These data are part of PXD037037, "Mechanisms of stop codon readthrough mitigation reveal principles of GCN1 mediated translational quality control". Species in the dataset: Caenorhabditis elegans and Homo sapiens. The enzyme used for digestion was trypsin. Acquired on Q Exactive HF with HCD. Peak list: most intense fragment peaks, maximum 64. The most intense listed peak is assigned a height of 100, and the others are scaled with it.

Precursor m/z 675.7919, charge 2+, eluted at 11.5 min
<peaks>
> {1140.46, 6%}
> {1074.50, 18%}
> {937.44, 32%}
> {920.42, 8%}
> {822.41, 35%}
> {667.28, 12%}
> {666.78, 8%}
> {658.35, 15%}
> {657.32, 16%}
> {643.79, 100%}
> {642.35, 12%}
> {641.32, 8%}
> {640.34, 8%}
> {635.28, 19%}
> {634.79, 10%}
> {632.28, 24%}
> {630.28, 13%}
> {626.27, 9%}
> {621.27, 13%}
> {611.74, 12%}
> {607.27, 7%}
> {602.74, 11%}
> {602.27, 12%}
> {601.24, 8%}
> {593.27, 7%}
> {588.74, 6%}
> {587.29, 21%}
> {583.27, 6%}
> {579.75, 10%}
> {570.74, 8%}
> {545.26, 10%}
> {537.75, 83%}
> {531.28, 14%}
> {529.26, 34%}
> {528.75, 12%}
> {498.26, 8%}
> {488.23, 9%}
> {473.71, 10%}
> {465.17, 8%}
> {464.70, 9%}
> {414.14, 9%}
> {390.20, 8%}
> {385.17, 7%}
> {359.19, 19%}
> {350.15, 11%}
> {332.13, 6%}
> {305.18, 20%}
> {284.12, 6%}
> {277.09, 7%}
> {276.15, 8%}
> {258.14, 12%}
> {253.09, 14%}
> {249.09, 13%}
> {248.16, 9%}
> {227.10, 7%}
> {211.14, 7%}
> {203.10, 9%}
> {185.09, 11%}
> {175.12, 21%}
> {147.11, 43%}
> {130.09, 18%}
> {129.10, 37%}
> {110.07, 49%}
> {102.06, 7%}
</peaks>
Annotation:
102.06	E immonium
110.07	H immonium
129.10	y1-H2O+
130.09	y1-NH3+
147.11	y1+
249.09	a2+
253.09	internal HD
258.14	y2-H2O+
276.15	y2+
277.09	b2+
350.15	b3-CH4SO+
390.20	y3+
414.14	b3+
465.17	b4-CH4SO+
528.75	y8-H2O++
537.75	y8++
593.27	y9-H2O++
602.27	y9++
602.74	b9++
643.79	precursor-CH4SO++
666.78	precursor-H2O++
667.28	precursor-NH3++
822.41	y6+
920.42	y7-NH3+
937.44	y7+
1074.50	y8+
Best candidate: M[+15.9949]EHDFRENEK, very high
PTMs: oxidation on M1
Elemental formula: C55H83N17O21S
Monoisotopic mass: 1349.5670 Da
Precursor error: +1.7 ppm
Bonds covered: 7 of 9
Taxon: Caenorhabditis elegans
Neutral mass: 1349.569 Da
Stretches of unproven order: F5-E7